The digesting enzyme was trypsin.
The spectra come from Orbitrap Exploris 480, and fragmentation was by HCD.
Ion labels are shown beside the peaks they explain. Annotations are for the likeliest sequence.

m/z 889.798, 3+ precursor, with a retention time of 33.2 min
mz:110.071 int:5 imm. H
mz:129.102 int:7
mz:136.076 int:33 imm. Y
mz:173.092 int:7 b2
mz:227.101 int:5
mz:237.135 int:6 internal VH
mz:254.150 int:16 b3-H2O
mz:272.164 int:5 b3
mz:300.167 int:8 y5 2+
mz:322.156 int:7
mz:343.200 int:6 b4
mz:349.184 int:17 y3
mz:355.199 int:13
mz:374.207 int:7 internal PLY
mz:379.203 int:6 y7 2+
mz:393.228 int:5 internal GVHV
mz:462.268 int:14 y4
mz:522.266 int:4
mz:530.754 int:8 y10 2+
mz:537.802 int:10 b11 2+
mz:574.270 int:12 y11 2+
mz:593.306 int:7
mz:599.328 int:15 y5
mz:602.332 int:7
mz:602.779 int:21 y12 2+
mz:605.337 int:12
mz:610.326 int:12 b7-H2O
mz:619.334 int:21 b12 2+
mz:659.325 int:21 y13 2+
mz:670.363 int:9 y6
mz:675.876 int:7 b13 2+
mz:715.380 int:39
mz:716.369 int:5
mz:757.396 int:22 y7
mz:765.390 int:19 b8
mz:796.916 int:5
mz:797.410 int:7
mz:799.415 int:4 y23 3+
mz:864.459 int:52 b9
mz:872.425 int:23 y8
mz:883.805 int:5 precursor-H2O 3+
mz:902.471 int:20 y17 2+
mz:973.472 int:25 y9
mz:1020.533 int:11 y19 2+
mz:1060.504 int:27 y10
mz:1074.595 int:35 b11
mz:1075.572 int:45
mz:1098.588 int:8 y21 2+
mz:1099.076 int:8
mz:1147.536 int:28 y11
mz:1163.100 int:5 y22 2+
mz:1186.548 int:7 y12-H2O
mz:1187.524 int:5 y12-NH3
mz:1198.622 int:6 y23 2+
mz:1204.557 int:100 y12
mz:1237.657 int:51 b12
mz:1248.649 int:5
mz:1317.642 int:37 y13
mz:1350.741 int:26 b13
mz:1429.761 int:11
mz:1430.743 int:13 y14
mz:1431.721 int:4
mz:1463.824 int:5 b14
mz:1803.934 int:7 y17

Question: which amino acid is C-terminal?
R (arginine).

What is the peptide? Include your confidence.
ATVAEGVHVPLYILGSSTDSAHLSSR (prob. 99%)